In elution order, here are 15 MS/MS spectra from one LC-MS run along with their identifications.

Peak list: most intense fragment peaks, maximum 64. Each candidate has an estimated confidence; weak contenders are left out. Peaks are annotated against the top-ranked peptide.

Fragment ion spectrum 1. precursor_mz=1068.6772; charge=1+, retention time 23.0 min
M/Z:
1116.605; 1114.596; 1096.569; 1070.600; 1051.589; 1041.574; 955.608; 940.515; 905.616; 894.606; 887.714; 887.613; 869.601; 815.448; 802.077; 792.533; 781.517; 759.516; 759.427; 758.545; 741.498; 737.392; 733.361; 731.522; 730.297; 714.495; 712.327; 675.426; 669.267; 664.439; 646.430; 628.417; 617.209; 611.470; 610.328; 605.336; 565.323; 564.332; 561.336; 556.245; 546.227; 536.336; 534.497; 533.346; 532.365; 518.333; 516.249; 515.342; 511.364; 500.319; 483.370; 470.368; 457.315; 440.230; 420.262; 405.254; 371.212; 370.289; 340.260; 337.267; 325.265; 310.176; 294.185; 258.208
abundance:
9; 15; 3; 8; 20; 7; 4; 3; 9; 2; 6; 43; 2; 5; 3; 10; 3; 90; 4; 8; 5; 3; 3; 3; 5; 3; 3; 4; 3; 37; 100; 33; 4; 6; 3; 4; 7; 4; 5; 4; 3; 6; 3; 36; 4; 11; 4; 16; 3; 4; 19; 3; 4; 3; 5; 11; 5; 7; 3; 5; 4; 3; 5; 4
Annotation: 310.176 (y2 +KY) | 536.336 (y4 +IL) | 664.439 (y5 +K) | 792.533 (y6 +K) | 955.608 (y7 +Y) | 405.254 (b3 +LYK) | 533.346 (b4 +K) | 646.430 (b5 +I) | 759.516 (b6 +L) | 887.613 (b7 +K) | 518.333 (y4-H2O) | 515.342 (b4-H2O) | 628.417 (b5-H2O) | 741.498 (b6-H2O) | 869.601 (b7-H2O) | 731.522 (a6) | 420.262 (YKK internal) | 483.370 (KKIL internal)
Putative peptide: LYKKILKY [very strong, 99%]

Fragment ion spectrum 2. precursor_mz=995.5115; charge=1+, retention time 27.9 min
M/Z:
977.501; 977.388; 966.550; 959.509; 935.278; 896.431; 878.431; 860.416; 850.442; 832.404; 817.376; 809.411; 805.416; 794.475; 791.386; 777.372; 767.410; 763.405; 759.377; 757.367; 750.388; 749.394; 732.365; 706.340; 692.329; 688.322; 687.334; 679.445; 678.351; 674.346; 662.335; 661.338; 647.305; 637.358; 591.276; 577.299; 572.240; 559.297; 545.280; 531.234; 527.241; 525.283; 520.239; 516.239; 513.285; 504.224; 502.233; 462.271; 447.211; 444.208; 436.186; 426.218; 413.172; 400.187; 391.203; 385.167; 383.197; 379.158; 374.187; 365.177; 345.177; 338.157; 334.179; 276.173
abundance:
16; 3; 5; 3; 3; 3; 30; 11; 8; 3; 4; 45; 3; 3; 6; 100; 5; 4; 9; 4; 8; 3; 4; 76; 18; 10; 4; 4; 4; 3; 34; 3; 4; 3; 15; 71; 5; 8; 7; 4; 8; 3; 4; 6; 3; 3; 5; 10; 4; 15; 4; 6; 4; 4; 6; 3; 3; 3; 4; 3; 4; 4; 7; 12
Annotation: 662.335 (y6) | 809.411 (y7 +F) | 334.179 (b3 +SVF) | 462.271 (b4 +K) | 577.299 (b5 +D) | 706.340 (b6 +E) | 777.372 (b7 +A) | 878.431 (b8 +T) | 516.239 (y5-H2O) | 791.386 (y7-H2O) | 559.297 (b5-H2O) | 688.322 (b6-H2O) | 759.377 (b7-H2O) | 860.416 (b8-H2O) | 678.351 (a6) | 749.394 (a7) | 850.442 (a8) | 977.501 (parent-H2O) | 276.173 (FK internal) | 391.203 (FKD internal) | 444.208 (KDEA internal) | 520.239 (FKDE internal)
Putative peptide: SVFKDEATV [very strong, 99%]

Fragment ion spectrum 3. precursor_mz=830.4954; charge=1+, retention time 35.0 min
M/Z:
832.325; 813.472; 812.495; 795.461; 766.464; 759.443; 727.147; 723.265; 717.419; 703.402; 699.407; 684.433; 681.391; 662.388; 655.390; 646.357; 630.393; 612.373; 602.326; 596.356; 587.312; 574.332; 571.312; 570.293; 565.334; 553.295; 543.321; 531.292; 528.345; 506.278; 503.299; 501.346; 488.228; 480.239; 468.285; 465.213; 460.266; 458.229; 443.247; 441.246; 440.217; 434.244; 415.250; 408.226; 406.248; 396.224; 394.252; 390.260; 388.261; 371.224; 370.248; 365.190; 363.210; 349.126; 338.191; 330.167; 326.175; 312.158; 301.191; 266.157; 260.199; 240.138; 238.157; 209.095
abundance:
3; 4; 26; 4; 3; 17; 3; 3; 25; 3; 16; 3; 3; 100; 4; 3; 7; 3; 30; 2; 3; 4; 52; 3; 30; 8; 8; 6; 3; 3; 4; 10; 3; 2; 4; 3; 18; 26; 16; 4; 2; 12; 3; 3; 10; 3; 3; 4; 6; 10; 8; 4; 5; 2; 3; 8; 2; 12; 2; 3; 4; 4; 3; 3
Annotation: 371.224 (y4) | 468.285 (y5 +P) | 565.334 (y6 +P) | 662.388 (y7 +P) | 759.443 (y8 +P) | 266.157 (b3 +APP) | 363.210 (b4 +P) | 460.266 (b5 +P) | 531.292 (b6 +A) | 602.326 (b7 +A) | 699.407 (b8 +P) | 681.391 (b8-H2O) | 238.157 (a3) | 503.299 (a6) | 574.332 (a7) | 812.495 (parent-H2O) | 813.472 (parent-NH3) | 240.138 (PAA internal) | 434.244 (PPPAA internal)
Putative peptide: APPPPAAPL [very strong, 99%]

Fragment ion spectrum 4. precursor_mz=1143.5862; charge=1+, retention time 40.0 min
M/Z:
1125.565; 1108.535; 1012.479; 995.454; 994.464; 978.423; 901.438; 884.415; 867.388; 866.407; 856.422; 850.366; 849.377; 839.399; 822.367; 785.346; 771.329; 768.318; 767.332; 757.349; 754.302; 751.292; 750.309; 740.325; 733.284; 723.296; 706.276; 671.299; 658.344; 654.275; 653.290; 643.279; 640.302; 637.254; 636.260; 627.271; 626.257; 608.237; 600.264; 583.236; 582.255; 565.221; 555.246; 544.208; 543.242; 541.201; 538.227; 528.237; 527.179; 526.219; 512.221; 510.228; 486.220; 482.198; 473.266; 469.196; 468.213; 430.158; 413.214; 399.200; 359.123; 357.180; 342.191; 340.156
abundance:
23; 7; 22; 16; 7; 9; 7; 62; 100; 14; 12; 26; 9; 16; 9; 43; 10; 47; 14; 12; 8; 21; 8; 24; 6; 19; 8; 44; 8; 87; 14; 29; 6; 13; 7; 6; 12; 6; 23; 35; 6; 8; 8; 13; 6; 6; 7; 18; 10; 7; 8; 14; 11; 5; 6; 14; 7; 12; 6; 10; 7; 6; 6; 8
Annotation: 473.266 (y4) | 658.344 (y6 +NA) | 357.180 (b3 +QLD) | 486.220 (b4 +E) | 600.264 (b5 +N) | 671.299 (b6 +A) | 785.346 (b7 +N) | 884.415 (b8 +V) | 1012.479 (b9 +Q) | 582.255 (b5-H2O) | 583.236 (b5-NH3) | 653.290 (b6-H2O) | 654.275 (b6-NH3) | 767.332 (b7-H2O) | 768.318 (b7-NH3) | 866.407 (b8-H2O) | 867.388 (b8-NH3) | 994.464 (b9-H2O) | 995.454 (b9-NH3) | 757.349 (a7) | 856.422 (a8) | 1125.565 (parent-H2O) | 359.123 (DEN internal) | 399.200 (NANV internal) | 413.214 (ANVQ internal) | 430.158 (DENA internal)
Putative peptide: QLDENANVQL [very strong, 99%]

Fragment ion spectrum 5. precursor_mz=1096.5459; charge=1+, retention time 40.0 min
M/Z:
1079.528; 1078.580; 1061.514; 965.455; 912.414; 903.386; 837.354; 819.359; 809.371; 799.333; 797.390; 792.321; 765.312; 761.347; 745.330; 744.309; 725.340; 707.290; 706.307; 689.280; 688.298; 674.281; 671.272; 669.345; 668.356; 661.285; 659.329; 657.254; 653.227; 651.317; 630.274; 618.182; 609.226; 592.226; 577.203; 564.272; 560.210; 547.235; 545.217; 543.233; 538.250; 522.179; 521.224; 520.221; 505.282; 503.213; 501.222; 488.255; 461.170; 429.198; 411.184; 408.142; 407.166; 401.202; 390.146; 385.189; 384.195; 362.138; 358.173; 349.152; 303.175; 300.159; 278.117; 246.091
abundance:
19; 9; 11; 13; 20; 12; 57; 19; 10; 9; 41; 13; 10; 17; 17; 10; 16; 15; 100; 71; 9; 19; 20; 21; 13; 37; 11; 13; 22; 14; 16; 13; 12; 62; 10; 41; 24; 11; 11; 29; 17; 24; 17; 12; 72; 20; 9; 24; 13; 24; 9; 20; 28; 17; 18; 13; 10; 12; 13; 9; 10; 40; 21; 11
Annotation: 505.282 (y4) | 668.356 (y5 +Y) | 797.390 (y6 +E) | 912.414 (y7 +D) | 300.159 (b3 +ALD) | 429.198 (b4 +E) | 706.307 (b6 +YN) | 837.354 (b7 +M) | 965.455 (b8 +K) | 488.255 (y4-NH3) | 651.317 (y5-NH3) | 411.184 (b4-H2O) | 688.298 (b6-H2O) | 689.280 (b6-NH3) | 819.359 (b7-H2O) | 401.202 (a4) | 1079.528 (parent-NH3) | 246.091 (NM internal) | 278.117 (YN internal) | 408.142 (DEY internal) | 521.224 (LDEY internal) | 522.179 (DEYN internal)
Putative peptide: ALDEYNMKI [very strong, 99%]

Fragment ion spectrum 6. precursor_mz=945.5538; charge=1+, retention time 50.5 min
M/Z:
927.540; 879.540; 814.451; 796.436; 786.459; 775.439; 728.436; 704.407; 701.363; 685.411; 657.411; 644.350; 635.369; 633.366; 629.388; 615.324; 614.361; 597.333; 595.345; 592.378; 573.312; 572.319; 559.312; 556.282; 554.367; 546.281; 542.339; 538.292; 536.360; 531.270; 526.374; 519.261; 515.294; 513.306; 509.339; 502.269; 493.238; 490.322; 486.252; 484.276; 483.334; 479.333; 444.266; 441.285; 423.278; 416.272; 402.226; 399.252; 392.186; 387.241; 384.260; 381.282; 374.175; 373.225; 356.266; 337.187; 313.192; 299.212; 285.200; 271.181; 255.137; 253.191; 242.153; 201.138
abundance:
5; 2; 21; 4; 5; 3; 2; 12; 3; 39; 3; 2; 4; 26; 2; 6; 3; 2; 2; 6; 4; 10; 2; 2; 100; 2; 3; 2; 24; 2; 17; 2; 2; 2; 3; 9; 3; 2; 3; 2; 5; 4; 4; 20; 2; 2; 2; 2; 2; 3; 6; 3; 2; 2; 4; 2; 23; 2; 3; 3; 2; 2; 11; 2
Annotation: 392.186 (y3 +MEL) | 633.366 (y5 +KL) | 704.407 (y6 +A) | 775.439 (y7 +A) | 242.153 (b3 +GLA) | 313.192 (b4 +A) | 441.285 (b5 +K) | 554.367 (b6 +L) | 685.411 (b7 +M) | 814.451 (b8 +E) | 374.175 (y3-H2O) | 423.278 (b5-H2O) | 536.360 (b6-H2O) | 796.436 (b8-H2O) | 526.374 (a6) | 657.411 (a7) | 786.459 (a8) | 927.540 (parent-H2O) | 271.181 (AAK internal) | 373.225 (KLM internal) | 384.260 (LAAK internal) | 444.266 (AKLM internal) | 502.269 (KLME internal)
Putative peptide: GLAAKLMEL [very strong, 99%]

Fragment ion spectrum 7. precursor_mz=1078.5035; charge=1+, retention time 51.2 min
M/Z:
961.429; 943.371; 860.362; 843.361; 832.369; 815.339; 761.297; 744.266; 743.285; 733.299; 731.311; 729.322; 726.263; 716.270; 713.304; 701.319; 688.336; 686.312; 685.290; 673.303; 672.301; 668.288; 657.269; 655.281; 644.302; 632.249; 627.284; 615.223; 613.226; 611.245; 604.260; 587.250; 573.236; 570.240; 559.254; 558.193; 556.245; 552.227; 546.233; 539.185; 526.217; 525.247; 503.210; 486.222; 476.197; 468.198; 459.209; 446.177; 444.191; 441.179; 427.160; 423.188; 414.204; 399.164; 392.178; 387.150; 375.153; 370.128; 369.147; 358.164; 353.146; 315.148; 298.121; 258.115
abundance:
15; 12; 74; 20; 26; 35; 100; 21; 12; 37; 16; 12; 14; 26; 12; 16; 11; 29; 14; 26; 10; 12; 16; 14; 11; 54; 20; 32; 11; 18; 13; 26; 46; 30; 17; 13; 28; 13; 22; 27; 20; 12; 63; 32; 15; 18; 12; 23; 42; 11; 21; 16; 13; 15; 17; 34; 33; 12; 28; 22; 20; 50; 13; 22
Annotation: 375.153 (b3 +GMW) | 503.210 (b4 +Q) | 632.249 (b5 +E) | 761.297 (b6 +E) | 860.362 (b7 +V) | 961.429 (b8 +T) | 615.223 (b5-NH3) | 743.285 (b6-H2O) | 744.266 (b6-NH3) | 843.361 (b7-NH3) | 604.260 (a5) | 733.299 (a6) | 832.369 (a7) | 358.164 (EEV internal) | 369.147 (QEE-H2O internal) | 387.150 (QEE internal) | 444.191 (WQE internal) | 459.209 (EEVT internal) | 486.222 (QEEV internal) | 573.236 (WQEE internal)
Putative peptide: GMWQEEVTV [very strong, 99%]

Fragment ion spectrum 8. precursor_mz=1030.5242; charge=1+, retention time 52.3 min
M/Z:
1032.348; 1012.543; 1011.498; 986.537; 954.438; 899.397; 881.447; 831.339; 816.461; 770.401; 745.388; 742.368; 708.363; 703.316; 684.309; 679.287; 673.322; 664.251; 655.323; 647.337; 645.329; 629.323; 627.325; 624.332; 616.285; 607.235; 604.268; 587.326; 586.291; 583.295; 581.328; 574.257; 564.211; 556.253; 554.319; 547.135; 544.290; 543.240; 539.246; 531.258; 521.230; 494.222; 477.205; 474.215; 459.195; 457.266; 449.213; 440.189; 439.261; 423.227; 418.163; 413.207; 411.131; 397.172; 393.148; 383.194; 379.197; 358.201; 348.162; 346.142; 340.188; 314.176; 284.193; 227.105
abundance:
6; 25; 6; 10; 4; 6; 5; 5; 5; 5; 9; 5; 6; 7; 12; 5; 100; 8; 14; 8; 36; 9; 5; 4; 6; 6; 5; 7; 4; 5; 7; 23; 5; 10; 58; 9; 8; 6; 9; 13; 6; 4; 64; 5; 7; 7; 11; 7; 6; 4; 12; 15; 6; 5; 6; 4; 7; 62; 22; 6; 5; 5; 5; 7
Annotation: 358.201 (y3 +PEL) | 457.266 (y4 +V) | 554.319 (y5 +P) | 348.162 (b3 +SM(ox)L) | 477.205 (b4 +E) | 574.257 (b5 +P) | 673.322 (b6 +V) | 340.188 (y3-H2O) | 439.261 (y4-H2O) | 413.207 (b4-CH4SO) | 459.195 (b4-H2O) | 556.253 (b5-H2O) | 655.323 (b6-H2O) | 449.213 (a4) | 645.329 (a6) | 227.105 (EP internal) | 423.227 (EPVP internal)
Putative peptide: SM(ox)LEPVPEL [very strong, 99%]

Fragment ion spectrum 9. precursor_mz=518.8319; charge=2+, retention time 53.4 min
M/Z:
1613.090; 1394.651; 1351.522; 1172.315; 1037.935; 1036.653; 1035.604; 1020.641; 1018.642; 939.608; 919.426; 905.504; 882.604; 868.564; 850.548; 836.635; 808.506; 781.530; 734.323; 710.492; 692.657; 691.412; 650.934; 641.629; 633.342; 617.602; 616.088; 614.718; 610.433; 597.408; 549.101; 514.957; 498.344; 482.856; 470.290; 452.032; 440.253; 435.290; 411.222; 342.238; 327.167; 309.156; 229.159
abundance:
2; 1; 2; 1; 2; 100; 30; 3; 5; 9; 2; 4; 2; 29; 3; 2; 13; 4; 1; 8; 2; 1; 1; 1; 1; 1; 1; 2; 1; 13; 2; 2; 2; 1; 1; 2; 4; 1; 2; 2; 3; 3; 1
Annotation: 229.159 (y2 +PL) | 342.238 (y3 +I) | 498.344 (y4 +R) | 597.408 (y5 +V) | 710.492 (y6 +L) | 781.530 (y7 +A) | 868.564 (y8 +S) | 939.608 (y9 +A) | 327.167 (b4) | 440.253 (b5 +L) | 808.506 (b8 +VRI) | 850.548 (y8-H2O) | 309.156 (b4-H2O) | 1036.653 (parent)
Putative peptide: PASALVRIPL [very strong, 99%]

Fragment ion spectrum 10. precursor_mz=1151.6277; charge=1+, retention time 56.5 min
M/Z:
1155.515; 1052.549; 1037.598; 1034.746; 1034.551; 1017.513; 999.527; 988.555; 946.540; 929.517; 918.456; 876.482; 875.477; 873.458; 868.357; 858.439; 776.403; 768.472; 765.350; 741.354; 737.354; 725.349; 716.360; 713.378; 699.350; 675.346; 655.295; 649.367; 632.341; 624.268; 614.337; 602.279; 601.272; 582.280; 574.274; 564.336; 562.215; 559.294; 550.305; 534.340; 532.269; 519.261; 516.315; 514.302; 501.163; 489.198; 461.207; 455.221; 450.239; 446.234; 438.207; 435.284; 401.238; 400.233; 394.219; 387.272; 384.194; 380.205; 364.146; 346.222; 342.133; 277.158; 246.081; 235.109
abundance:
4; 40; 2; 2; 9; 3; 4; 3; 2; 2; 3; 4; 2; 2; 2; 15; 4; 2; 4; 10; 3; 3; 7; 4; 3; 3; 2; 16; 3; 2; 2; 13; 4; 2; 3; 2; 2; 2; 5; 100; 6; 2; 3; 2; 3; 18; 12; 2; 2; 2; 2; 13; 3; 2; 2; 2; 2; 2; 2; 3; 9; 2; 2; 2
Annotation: 387.272 (y3 +IRV) | 534.340 (y4 +F) | 649.367 (y5 +D) | 875.477 (y7 +PE) | 988.555 (y8 +L) | 277.158 (b2 +YL) | 765.350 (b6) | 1034.551 (b8 +IR) | 632.341 (y5-NH3) | 858.439 (y7-NH3) | 1017.513 (b8-NH3) | 346.222 (a3) | 737.354 (a6) | 342.133 (PED internal) | 455.221 (LPED internal) | 489.198 (PEDF internal) | 602.279 (PEDFI internal)
Putative peptide: YLPEDFIRV [very strong, 99%]

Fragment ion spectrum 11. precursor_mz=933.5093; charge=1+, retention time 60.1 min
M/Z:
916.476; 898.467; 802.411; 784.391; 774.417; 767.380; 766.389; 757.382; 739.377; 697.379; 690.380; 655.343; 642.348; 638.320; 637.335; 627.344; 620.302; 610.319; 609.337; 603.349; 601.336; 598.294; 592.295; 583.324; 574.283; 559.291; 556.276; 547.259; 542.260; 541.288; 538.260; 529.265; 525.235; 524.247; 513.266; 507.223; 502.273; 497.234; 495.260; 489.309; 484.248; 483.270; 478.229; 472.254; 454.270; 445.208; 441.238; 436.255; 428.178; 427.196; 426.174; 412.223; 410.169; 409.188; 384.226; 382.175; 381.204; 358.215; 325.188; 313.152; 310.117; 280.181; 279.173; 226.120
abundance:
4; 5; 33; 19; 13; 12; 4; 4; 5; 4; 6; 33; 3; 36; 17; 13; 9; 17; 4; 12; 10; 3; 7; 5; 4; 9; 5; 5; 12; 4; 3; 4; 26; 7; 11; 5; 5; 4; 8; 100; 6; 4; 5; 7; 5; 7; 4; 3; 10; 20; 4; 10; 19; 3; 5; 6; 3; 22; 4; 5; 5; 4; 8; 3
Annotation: 279.173 (y2 +FL) | 489.309 (y4 +PL) | 603.349 (y5 +N) | 690.380 (y6 +S) | 445.208 (b5) | 542.260 (b6 +P) | 655.343 (b7 +L) | 802.411 (b8 +F) | 313.152 (b4-H2O) | 427.196 (b5-H2O) | 428.178 (b5-NH3) | 524.247 (b6-H2O) | 525.235 (b6-NH3) | 637.335 (b7-H2O) | 638.320 (b7-NH3) | 784.391 (b8-H2O) | 627.344 (a7) | 774.417 (a8) | 916.476 (parent-NH3) | 325.188 (NPL internal) | 358.215 (PLF internal) | 412.223 (SNPL internal) | 472.254 (NPLF internal)
Putative peptide: GSVSNPLFL [very strong, 99%]

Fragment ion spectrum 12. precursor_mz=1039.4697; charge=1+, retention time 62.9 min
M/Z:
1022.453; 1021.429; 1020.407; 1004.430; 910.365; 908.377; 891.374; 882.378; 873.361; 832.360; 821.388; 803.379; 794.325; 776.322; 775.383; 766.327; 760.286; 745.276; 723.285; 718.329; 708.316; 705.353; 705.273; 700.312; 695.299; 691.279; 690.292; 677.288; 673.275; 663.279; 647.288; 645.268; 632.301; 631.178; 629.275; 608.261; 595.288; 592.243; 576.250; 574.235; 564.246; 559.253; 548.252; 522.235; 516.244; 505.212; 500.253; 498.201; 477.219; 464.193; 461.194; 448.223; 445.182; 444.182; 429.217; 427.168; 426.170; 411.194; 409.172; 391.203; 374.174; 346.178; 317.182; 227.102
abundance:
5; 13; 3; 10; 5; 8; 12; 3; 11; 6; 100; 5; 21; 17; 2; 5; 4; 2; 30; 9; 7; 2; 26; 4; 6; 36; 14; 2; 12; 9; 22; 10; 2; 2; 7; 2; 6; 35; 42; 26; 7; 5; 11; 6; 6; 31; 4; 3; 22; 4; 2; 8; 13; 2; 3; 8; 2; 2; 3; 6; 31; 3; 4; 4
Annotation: 317.182 (y3 +ANL) | 448.223 (y4 +M) | 595.288 (y5 +F) | 821.388 (y7 +PE) | 445.182 (b4) | 592.243 (b5 +F) | 723.285 (b6 +M) | 794.325 (b7 +A) | 908.377 (b8 +N) | 803.379 (y7-H2O) | 427.168 (b4-H2O) | 574.235 (b5-H2O) | 705.273 (b6-H2O) | 776.322 (b7-H2O) | 564.246 (a5) | 695.299 (a6) | 766.327 (a7) | 227.102 (PE internal) | 374.174 (PEF internal) | 464.193 (FMAN internal) | 505.212 (MPEF internal) | 576.250 (PEFMA internal) | 690.292 (PEFMAN internal)
Putative peptide: SMPEFMANL [very strong, 99%]

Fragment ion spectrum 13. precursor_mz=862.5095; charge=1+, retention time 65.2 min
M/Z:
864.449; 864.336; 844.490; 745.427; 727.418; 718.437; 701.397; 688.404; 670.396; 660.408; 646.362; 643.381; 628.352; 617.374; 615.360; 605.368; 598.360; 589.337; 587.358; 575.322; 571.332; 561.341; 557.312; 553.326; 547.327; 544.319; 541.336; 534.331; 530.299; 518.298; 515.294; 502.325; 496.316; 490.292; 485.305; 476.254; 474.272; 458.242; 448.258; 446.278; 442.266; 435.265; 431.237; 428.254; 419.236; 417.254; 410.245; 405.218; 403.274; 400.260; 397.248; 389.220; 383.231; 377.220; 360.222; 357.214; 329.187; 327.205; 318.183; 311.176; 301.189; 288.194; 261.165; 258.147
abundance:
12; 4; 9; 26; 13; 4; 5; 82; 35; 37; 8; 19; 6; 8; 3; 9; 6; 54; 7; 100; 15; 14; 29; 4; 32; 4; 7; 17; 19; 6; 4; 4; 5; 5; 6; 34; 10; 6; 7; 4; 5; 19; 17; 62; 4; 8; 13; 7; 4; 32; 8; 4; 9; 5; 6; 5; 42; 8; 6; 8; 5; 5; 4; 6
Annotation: 288.194 (y3 +LGV) | 435.265 (y4 +F) | 534.331 (y5 +V) | 605.368 (y6 +A) | 258.147 (b3 +TGV) | 329.187 (b4 +A) | 428.254 (b5 +V) | 575.322 (b6 +F) | 688.404 (b7 +L) | 745.427 (b8 +G) | 417.254 (y4-H2O) | 311.176 (b4-H2O) | 410.245 (b5-H2O) | 557.312 (b6-H2O) | 670.396 (b7-H2O) | 727.418 (b8-H2O) | 301.189 (a4) | 400.260 (a5) | 547.327 (a6) | 660.408 (a7) | 844.490 (parent-H2O) | 261.165 (FL internal) | 318.183 (AVF internal) | 327.205 (GVAV internal)
Putative peptide: TGVAVFLGV [very strong, 98%]

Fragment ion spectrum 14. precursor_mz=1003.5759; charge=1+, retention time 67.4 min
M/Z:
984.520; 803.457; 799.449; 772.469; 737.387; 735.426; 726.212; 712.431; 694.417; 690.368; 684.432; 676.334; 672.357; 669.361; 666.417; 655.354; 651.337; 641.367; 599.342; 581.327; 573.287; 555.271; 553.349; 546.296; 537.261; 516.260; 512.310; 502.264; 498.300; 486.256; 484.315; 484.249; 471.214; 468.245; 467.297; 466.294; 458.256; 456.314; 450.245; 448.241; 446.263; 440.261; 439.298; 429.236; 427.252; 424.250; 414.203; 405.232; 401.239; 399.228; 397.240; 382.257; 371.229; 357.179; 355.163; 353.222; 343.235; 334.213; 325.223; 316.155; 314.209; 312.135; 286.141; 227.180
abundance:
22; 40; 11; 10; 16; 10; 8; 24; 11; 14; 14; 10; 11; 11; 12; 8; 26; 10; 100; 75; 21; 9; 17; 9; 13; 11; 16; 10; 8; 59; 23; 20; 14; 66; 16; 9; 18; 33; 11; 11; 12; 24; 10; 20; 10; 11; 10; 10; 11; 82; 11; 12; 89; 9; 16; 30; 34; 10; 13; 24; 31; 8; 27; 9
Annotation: 405.232 (y4) | 690.368 (y7 +GLD) | 803.457 (y8 +I) | 314.209 (b3 +SLI) | 371.229 (b4 +G) | 484.315 (b5 +L) | 599.342 (b6 +D) | 712.431 (b7 +L) | 799.449 (b8 +S) | 672.357 (y7-H2O) | 466.294 (b5-H2O) | 581.327 (b6-H2O) | 694.417 (b7-H2O) | 343.235 (a4) | 456.314 (a5) | 684.432 (a7) | 286.141 (GLD internal) | 316.155 (DLS internal) | 399.228 (IGLD internal) | 429.236 (LDLS internal)
Putative peptide: SLIGLDLSSV [very strong, 99%]

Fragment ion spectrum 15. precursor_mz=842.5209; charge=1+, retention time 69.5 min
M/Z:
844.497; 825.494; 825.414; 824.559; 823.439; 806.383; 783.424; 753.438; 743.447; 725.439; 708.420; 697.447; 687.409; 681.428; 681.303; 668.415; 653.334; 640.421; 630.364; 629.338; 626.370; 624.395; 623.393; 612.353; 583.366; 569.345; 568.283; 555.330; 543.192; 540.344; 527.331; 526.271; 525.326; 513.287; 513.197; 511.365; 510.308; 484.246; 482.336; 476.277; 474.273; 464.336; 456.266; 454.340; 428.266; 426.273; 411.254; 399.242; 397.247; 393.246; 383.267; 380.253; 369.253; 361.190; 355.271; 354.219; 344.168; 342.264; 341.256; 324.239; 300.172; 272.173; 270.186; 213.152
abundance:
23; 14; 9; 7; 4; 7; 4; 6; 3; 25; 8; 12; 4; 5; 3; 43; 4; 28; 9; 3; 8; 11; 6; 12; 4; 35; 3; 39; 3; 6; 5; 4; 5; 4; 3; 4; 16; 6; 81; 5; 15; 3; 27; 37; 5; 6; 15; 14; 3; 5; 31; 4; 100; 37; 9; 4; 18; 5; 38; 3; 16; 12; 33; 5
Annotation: 361.190 (y3 +WGV) | 474.273 (y4 +I) | 630.364 (y6 +GV) | 743.447 (y7 +L) | 270.186 (b3 +VLG) | 369.253 (b4 +V) | 482.336 (b5 +I) | 668.415 (b6 +W) | 725.439 (b7 +G) | 456.266 (y4-H2O) | 341.256 (a4) | 454.340 (a5) | 640.421 (a6) | 697.447 (a7) | 825.494 (parent-NH3) | 383.267 (LGVI internal) | 399.242 (VIW internal) | 342.264 (a4 isotope)
Putative peptide: VLGVIWGV [very strong, 99%]

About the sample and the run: Source species: Homo sapiens. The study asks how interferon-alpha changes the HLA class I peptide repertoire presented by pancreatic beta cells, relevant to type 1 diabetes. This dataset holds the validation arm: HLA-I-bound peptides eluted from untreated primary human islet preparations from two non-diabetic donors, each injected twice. Sample details: material: pancreatic islets; clinical group: non-diabetic donor; treatment: none (untreated); extract: HLA class I-bound peptides (W6/32 immunoprecipitation). Enzyme field: none; sample not digested. The experiment used timsTOF SCP as its mass spectrometer.